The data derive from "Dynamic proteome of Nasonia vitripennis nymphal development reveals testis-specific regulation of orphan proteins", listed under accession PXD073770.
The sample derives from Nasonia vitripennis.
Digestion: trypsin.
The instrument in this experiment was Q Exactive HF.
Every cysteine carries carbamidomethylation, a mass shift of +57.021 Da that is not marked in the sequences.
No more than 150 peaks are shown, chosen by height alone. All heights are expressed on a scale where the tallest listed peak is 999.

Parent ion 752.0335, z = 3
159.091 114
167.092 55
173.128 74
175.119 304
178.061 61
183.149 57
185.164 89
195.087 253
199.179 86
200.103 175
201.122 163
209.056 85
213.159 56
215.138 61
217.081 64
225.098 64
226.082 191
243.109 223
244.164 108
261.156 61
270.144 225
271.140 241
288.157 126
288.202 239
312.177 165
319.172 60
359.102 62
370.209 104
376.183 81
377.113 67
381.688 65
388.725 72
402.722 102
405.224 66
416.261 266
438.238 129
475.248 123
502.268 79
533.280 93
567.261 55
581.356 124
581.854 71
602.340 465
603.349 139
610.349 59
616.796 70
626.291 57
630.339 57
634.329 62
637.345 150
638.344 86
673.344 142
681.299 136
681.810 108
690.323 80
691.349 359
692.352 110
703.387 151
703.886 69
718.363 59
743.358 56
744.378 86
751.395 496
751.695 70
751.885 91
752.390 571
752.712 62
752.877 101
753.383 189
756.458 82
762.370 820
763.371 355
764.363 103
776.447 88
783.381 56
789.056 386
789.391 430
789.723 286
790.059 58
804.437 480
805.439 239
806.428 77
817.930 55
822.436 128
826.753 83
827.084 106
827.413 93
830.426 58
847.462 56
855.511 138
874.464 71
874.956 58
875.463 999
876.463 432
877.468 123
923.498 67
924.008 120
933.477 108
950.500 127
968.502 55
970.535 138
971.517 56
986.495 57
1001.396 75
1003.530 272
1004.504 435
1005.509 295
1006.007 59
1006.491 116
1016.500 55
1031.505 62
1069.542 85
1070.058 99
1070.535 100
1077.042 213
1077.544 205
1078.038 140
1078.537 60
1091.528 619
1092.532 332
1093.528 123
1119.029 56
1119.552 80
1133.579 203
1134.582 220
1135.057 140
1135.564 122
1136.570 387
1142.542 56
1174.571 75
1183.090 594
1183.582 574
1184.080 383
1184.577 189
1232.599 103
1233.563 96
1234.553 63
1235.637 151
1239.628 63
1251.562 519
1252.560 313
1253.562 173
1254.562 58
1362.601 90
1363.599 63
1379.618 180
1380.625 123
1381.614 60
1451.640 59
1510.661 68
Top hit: GHPLGATGLAQCSELCWQLR - near certain, 99%
Chemical formula: C96H152N30O29S2
Error: +0.2 ppm
Cleavages seen: 16 of 19
Protein: Sterol carrier protein 2 (A0A7M7G887)
Protein's organism: Nasonia vitripennis
What each peak is: 175.119 is y1, 288.202 is y2, 416.261 is y3, 602.340 is y4, 762.370 is y5, 381.688 is y5^2, 1004.504 is y7, 1091.528 is y8, 1251.562 is y9, 195.087 is b2, 405.224 is b4, 533.280 is b6, 634.329 is b7, 691.349 is b8, 804.437 is b9, 402.722 is b9^2, 438.238 is b10^2, 1003.530 is b11, 502.268 is b11^2, 690.323 is b14^2, 673.344 is b8-18, 986.495 is b11-17, 1233.563 is b13-17, 616.796 is b13-18^2, 1362.601 is b14-17, 681.810 is b14-17^2, 167.092 is a2, 200.103 is internal-AQ, 217.081 is internal-SE, 359.102 is internal-CSE-18, 370.209 is internal-GLAQ, 377.113 is internal-CSE, 159.091 is W immonium, 603.349 is y4 M+1, 692.352 is b8 M+1, 763.371 is y5 M+1, 805.439 is b9 M+1, 1005.509 is y7 M+1, 1092.532 is y8 M+1, 1093.528 is y8 M+2, 1252.560 is y9 M+1, 1253.562 is y9 M+2, 1254.562 is y9 M+3, 1363.599 is b14-17 M+1